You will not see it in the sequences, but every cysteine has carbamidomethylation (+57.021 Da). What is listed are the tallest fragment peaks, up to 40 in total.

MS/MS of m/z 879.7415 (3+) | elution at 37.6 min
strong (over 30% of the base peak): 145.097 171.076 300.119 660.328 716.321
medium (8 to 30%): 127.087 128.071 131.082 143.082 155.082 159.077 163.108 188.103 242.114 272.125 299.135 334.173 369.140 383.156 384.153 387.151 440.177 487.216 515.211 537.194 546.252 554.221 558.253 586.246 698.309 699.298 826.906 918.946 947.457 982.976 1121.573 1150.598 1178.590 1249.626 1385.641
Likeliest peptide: none found
Neutral mass: 2636.203 Da

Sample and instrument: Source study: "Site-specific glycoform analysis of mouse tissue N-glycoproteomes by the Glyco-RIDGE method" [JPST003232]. The biological source of the sample is Mus musculus. The sample: material: stomach. Digested with trypsin. The mass spectrometer was LTQ Orbitrap Velos.